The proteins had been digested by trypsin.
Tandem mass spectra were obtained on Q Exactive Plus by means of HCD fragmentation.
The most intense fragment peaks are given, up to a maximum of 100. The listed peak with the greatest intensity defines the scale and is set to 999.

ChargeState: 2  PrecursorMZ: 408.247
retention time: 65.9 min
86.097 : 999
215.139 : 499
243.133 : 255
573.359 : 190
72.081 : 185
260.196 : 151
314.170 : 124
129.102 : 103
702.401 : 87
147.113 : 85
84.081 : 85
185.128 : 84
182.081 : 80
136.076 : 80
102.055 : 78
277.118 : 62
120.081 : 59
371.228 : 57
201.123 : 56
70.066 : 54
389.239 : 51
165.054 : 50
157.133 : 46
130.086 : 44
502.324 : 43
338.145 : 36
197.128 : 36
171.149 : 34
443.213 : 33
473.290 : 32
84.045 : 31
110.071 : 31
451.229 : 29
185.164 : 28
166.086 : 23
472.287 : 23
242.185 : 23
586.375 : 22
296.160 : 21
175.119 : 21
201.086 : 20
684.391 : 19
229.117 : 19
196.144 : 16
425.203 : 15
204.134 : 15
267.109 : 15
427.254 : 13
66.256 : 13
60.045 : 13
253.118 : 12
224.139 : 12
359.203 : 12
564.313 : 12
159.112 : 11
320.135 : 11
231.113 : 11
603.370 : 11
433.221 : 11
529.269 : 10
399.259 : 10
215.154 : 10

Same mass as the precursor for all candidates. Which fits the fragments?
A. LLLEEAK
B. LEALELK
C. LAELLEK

B, sequence LEALELK.

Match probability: 0.99
Explained peaks: 84.045 (imm. E-H2O); 84.081 (imm. K-NH3); 86.097 (imm. L/I); 102.055 (imm. E); 129.102 (y1-H2O); 130.086 (y1-NH3); 147.113 (y1); 157.133 (internal AL-CO); 185.128 (internal AL); 201.086 (internal EA); 215.139 (a2); 242.185 (y2-H2O); 243.133 (b2); 260.196 (y2); 296.160 (b3-H2O); 314.170 (b3); 371.228 (y3-H2O); 389.239 (y3); 399.259 (a4); 427.254 (b4); 443.213 (internal EALE); 502.324 (y4); 573.359 (y5); 684.391 (y6-H2O); 702.401 (y6)